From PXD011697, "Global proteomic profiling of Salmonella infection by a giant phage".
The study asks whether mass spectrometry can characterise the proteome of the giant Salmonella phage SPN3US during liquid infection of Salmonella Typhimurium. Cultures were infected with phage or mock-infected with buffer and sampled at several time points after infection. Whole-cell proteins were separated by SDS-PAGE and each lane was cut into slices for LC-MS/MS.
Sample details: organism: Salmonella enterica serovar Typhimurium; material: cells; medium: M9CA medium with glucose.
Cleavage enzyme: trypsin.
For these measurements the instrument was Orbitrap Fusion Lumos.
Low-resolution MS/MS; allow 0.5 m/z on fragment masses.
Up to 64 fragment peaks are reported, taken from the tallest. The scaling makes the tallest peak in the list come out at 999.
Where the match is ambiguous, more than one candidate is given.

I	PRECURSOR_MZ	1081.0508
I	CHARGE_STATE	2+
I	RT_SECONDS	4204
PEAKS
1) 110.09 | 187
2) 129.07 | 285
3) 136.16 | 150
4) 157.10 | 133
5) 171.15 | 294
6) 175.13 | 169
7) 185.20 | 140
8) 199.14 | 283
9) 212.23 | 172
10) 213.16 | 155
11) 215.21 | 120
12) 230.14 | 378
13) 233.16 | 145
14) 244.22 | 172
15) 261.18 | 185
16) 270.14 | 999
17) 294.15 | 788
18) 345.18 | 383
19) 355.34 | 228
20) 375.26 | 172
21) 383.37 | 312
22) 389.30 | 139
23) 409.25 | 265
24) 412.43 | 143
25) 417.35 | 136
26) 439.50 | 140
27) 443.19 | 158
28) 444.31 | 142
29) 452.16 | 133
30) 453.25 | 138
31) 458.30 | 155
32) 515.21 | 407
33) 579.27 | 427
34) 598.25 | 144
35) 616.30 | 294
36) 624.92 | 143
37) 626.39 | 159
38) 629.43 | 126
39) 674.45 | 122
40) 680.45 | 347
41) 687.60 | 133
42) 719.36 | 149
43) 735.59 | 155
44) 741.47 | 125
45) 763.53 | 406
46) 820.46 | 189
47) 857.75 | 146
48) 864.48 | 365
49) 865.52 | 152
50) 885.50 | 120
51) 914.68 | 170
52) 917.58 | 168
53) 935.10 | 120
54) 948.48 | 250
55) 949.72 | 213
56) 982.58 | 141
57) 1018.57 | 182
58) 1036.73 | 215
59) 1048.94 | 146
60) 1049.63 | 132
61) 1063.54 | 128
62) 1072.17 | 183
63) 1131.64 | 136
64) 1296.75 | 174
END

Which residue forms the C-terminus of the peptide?
K, that is, lysine.

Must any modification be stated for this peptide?
Yes. Modification entry: oxidation on M19.

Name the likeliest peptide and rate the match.
- VVAIQDHTATLFNATGIDM(ox)K (confidence 0.99)

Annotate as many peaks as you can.
m/z 110.09: imm. H
m/z 129.07: y1-H2O+
m/z 171.15: a2+
m/z 199.14: b2+
m/z 270.14: b3+
m/z 294.15: y2+
m/z 355.34: a4+
m/z 383.37: b4+
m/z 409.25: y3+
m/z 579.27: y5+
m/z 626.39: b6+
m/z 680.45: y6+
m/z 735.59: a7+
m/z 763.53: b7+
m/z 864.48: b8+
m/z 917.58: b9-H2O+
m/z 1018.57: b10-H2O+
m/z 1036.73: b10+
m/z 1072.17: prec-H2O++
m/z 1131.64: b11-H2O+
m/z 1296.75: b12+